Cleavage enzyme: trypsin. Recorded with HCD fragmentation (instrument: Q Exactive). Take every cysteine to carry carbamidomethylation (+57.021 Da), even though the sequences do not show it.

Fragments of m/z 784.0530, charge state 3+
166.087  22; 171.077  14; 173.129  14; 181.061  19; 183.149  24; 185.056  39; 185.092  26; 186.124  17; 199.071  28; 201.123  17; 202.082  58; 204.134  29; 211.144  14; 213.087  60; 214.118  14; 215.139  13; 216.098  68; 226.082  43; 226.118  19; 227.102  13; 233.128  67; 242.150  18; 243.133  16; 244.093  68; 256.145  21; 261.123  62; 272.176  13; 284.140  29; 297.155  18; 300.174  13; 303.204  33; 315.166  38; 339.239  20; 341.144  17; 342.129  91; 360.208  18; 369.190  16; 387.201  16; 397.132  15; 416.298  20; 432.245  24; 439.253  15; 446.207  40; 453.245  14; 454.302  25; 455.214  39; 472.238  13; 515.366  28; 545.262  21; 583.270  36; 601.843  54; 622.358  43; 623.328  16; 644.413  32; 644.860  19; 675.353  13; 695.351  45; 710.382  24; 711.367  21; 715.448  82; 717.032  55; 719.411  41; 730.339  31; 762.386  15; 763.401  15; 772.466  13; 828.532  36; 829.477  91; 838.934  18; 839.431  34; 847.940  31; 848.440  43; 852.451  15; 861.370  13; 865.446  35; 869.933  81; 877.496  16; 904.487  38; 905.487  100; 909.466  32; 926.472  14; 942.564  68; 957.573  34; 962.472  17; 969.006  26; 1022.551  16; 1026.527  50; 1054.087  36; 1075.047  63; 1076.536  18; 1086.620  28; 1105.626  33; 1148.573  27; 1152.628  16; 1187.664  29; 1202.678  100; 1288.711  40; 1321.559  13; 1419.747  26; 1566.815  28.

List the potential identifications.
#1 SNPDELQFMTTEEIAEVLRK | 90%

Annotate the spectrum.
b2-NH3 185.056
b2 202.082
internal PDE 342.129
b4-NH3 397.132
y3 416.298
internal PDEL 455.214
y4 515.366
internal PDELQ 583.270
y5 644.413
y11²⁺ 644.860
y12²⁺ 710.382
y6 715.448
y18³⁺ 717.032
internal PDELQF 730.339
y7 828.532
y14-H2O²⁺ 838.934
y14-NH3²⁺ 839.431
y14²⁺ 847.940
y14²⁺ 13C 848.440
y15²⁺ 904.487
y8 957.573
y16²⁺ 969.006
y17²⁺ 1026.527
y18²⁺ 1075.047
y9 1086.620
y10 1187.664
y11 1288.711
y12 1419.747
y13 1566.815
Further peaks fit a co-eluting peptide: NEPLKGPEPWPYIGNLLEVGK [z=3] - y2 204.134, b2 244.093, y3 303.204, b3 341.144, y4 432.245, y8 829.477, b8 865.446, y9 942.564, y10 1105.626, b10 1148.573, y11 1202.678